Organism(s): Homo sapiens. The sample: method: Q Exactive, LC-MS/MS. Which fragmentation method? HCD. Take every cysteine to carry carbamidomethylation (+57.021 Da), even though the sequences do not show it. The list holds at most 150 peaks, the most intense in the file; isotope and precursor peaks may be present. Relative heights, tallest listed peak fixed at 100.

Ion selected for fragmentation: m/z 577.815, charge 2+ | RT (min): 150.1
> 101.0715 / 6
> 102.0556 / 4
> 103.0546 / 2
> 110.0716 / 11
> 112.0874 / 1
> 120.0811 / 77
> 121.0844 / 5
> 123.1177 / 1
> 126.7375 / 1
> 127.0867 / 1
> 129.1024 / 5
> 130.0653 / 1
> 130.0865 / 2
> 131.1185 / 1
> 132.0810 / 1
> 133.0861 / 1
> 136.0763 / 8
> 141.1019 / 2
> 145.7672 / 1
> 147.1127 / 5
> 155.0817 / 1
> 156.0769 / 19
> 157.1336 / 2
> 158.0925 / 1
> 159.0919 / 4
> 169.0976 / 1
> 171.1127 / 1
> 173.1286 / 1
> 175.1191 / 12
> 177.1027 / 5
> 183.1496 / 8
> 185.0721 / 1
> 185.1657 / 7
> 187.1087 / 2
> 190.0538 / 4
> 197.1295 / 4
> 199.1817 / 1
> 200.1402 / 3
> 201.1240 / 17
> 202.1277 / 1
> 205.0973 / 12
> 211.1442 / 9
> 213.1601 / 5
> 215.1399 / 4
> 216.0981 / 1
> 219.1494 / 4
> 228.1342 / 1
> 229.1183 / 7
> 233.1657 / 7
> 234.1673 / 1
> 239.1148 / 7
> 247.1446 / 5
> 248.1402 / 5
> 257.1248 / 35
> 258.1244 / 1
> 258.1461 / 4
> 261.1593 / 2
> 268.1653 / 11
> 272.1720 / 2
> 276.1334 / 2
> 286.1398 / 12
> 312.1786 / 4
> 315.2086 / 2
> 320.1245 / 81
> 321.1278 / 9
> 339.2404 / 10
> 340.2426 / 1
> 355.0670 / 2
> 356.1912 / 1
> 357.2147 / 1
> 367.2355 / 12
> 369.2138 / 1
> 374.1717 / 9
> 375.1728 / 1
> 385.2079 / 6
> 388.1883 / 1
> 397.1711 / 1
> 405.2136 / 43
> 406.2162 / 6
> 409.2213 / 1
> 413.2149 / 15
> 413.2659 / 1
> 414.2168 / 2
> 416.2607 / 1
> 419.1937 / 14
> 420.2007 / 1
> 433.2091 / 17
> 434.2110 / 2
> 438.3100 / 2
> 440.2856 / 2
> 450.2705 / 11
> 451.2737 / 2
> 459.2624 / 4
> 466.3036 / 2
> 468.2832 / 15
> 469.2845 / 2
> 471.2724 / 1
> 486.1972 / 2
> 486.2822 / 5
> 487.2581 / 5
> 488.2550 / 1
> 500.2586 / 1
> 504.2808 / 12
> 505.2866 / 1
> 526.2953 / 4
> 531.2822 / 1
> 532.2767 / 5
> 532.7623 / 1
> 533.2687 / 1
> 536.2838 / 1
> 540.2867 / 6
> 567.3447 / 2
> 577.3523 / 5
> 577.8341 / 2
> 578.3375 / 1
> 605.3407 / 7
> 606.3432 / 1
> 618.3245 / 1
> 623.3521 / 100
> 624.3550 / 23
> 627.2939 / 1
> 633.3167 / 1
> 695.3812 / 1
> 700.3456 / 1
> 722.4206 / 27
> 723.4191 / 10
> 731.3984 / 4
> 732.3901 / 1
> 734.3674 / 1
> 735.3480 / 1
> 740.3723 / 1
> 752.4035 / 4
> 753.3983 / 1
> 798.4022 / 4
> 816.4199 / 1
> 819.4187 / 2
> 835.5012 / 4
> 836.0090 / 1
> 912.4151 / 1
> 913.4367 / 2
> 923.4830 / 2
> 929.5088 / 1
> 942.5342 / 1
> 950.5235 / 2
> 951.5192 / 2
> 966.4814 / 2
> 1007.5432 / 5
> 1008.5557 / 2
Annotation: 156.0769 [y1 +H]; 257.1248 [y2 +T]; 356.1912 [y3 +V]; 413.2149 [y4 +G]; 526.2953 [y5 +L]; 623.3521 [y6 +P]; 312.1786 [y6++]; 722.4206 [y7 +V]; 835.5012 [y8 +I]; 950.5235 [y9 +D]; 504.2808 [y10++ +G]; 205.0973 [b2 +FG]; 320.1245 [b3 +D]; 433.2091 [b4 +I]; 532.2767 [b5 +V]; 239.1148 [y2-H2O]; 605.3407 [y6-H2O]; 177.1027 [a2]; 405.2136 [a4]; 171.1127 [int(LG)]; 173.1286 [int(VT-CO)]; 183.1496 [int(PL-CO)]; 185.1657 [int(IV-CO)]; 197.1295 [int(VP)]; 201.1240 [int(VT)]; 211.1442 [int(PL)]; 213.1601 [int(IV)]; 229.1183 [int(DI)]; 258.1461 [int(GVT)]; 268.1653 [int(PLG)]; 286.1398 [int(GDI)]; 367.2355 [int(VPLG)]; 385.2079 [int(GDIV)]; 468.2832 [int(PLGVT)]; 110.0716 [immonium H]; 120.0811 [immonium F]; 121.0844 [immonium F 13C]; 202.1277 [int(VT) 13C]; 321.1278 [b3 13C]; 406.2162 [a4 13C]; 414.2168 [y4 13C]; 434.2110 [b4 13C]; 469.2845 [int(PLGVT) 13C]; 606.3432 [y6-H2O 13C]; 624.3550 [y6 13C]; 723.4191 [y7 13C]; 951.5192 [y9 13C]
Match: FGDIVPLGVTH [confident, 99%]
Calculated mass: 1153.6132 Da
Intensity explained: 72%
Measured neutral mass: 1153.615 Da
Residues the ladder does not order: none